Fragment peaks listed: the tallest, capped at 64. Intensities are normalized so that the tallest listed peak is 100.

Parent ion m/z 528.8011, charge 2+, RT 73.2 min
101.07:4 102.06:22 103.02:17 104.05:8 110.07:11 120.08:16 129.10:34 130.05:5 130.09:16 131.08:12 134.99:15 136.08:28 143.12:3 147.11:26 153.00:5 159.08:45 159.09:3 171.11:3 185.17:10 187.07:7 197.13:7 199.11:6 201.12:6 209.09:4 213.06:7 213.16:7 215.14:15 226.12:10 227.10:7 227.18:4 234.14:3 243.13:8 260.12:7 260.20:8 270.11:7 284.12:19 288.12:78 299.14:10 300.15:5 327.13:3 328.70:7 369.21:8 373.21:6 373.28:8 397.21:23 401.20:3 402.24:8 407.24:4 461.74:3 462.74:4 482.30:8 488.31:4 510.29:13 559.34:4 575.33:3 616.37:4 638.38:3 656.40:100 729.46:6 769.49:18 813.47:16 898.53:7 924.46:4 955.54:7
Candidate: TGEIPADLLK
Assignment confidence: 0.99
Theoretical neutral mass: 1055.5863 Da
Explained intensity: 66%
Bonds covered: 9 of 9
Source protein: Erythrocyte membrane protein band 4.1 like 3 (Epb41l3, A0A5F8MPE1)
Protein positions: 540-549
Protein's organism: Mus musculus
Order not shown by the fragments: none
Fragment assignments: y1+ 147.11 | y2+ 260.20 | y3+ 373.28 | y4+ 488.31 | y5+ 559.34 | y6+ 656.40 | y6++ 328.70 | y7+ 769.49 | y8+ 898.53 | y9+ 955.54 | b2+ 159.08 | b3+ 288.12 | b4+ 401.20 | y1-H2O+ 129.10 | y1-NH3+ 130.09 | y6-H2O+ 638.38 | b3-H2O+ 270.11 | a2+ 131.08 | a3+ 260.12 | a4+ 373.21 | internal GE 187.07 | internal EI-CO 215.14 | internal LL 227.18 | internal EI 243.13 | internal PAD 284.12 | internal GEI 300.15 | internal GEIP 397.21 | internal PADLL 510.29 | imm E 102.06

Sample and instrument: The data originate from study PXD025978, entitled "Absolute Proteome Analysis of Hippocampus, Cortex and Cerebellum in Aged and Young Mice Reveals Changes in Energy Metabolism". The sample was sourced from Mus musculus. Proteolysis: trypsin. The instrument in this experiment was Q Exactive HF; ions were fragmented by HCD.